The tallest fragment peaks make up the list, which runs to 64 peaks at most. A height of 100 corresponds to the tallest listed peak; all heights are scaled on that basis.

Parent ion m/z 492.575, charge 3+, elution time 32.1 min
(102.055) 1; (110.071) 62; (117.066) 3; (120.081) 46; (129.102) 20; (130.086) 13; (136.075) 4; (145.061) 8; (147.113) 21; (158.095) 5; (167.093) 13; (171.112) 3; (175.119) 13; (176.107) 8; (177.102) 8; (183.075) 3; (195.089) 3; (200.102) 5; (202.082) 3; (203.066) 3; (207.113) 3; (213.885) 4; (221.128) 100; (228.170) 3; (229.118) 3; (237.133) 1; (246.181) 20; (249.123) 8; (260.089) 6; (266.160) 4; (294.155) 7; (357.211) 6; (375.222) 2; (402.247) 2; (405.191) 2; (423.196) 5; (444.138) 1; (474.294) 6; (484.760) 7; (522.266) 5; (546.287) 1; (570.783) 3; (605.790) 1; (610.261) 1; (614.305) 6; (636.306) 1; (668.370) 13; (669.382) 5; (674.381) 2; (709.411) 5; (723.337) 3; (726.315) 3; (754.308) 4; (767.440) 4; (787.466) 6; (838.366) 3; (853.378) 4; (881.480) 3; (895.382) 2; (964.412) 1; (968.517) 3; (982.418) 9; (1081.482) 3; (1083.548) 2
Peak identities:
147.113,y1 +K
246.181,y2 +V
375.222,y3 +E
474.294,y4 +V
668.370,y5 +H(cam)
767.440,y6 +V
881.480,y7 +N
968.517,y8 +S
484.760,y8²⁺
1083.548,y9 +D
570.783,y10²⁺ +G
614.305,y11²⁺ +S
249.123,b2 +TF
129.102,y1-H2O
130.086,y1-NH3
228.170,y2-H2O
357.211,y3-H2O
605.790,y11-NH3²⁺
221.128,a2
117.066,SG-CO internal
145.061,SG internal
202.082,SN internal
203.066,DS internal
229.118,VE internal
260.089,SGD internal
266.160,VH(cam)-CO internal
294.155,VH(cam) internal
423.196,H(cam)VE internal
522.266,VH(cam)VE internal
102.055,Imm-E
110.071,Imm-H
120.081,Imm-F
Peptide call: TFSGDSNVH(cam)VEVK (0.75)

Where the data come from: This sample is of Dreissena polymorpha origin. The sample was digested using trypsin. The data come from Q Exactive HF.